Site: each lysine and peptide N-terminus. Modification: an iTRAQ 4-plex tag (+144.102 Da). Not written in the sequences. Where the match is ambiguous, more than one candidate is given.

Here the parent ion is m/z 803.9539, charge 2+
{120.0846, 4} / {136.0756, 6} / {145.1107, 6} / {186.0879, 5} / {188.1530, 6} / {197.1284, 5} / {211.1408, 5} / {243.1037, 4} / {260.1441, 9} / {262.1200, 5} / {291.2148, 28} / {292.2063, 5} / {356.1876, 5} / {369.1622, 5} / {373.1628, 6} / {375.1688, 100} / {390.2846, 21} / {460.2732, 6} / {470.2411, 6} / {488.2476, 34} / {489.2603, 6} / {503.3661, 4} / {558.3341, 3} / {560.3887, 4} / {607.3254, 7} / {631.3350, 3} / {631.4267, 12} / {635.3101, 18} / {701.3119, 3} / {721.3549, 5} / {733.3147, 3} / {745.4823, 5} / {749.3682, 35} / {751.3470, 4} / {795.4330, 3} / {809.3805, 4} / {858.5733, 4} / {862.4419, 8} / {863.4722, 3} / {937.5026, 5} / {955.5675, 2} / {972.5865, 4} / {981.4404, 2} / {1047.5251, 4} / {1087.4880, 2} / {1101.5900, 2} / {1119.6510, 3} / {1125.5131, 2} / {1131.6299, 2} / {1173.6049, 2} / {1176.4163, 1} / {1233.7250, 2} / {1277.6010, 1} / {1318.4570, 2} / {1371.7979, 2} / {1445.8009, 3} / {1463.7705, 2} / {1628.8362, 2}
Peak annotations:
y1 +K	291.2148
y2 +V	390.2846
y3 +I	503.3661
y4 +G	560.3887
y5 +A	631.4267
y6 +N	745.4823
y7 +I	858.5733
y8 +N	972.5865
y9 +F	1119.6510
b1 +D	260.1441
b2 +D	375.1688
b3 +L	488.2476
b4 +F	635.3101
b5 +N	749.3682
b6 +I	862.4419
b8 +NA	1047.5251
y8-NH3	955.5675
b3-H2O	470.2411
b9-NH3	1087.4880
a4	607.3254
a5	721.3549
p-NH3^2	795.4330
internal-NA	186.0879
internal-FN	262.1200
internal-INAG	356.1876
intact tag	145.1107
Rank 1: DDLFNINAGIVK
Confidence in the match: firm, 99%
Other contenders: n/a
Mods: only the fixed ones | Theoretical neutral mass: 1605.8970 Da | Bond coverage: 11 of 11 | Measured neutral mass: 1605.893 Da

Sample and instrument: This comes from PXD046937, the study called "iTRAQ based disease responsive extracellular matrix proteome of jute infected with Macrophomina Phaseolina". Sample organism: Corchorus olitorius. The sample: run type: fraction series; material: seedling extracellular matrix; extract: CaCl2-extracted cell wall proteins; itraq mix: uninfected control (114), Macrophomina phaseolina infected 24 h (115), 48 h (116), 96 h (117); fraction: SCX fraction 7. Digestion was done with trypsin. The mass spectrometer was TripleTOF 6600.